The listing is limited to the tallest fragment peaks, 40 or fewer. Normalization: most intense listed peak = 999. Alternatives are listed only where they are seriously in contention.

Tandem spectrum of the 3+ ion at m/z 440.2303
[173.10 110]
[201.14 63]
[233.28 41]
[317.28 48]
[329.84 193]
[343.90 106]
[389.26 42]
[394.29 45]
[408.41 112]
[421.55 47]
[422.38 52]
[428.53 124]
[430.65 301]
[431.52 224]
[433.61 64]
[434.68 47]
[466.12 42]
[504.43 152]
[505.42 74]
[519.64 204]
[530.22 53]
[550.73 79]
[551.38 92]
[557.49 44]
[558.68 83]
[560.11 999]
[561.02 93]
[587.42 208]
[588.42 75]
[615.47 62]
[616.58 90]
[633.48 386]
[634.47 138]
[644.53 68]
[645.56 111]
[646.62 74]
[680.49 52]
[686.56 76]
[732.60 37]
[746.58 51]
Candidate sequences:
#1 SIKEEVEDLEK, probability 0.99
Mods: none; Chemical formula: C56H95N13O23; Precursor mass error: +2.0 ppm; Explained intensity: 53%; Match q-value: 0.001; Cleavage: one end was not made by the enzyme
Peak assignments: y9++ at 560.11; y5 at 633.48; b5 at 587.42; y4 at 504.43; y5 isotope at 634.47; b7++ at 408.41; b6++ at 343.90; y10++ at 616.58; b6 at 686.56; b5 isotope at 588.42; b2 at 201.14; y5-H2O at 615.47; y5++ at 317.28; y3 at 389.26; b8++ at 466.12; y6 at 732.60

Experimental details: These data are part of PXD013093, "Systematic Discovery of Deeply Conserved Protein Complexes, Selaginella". The sample is from Selaginella moellendorffii. Sample conditions: run type: fraction series; material: green tissue; extract: native protein extract, size exclusion chromatography; fraction: SEC fraction 23. Cleaved with trypsin. The mass spectrometer used for acquisition was Orbitrap Fusion Lumos. MS2 resolution: low (0.5 m/z tolerance).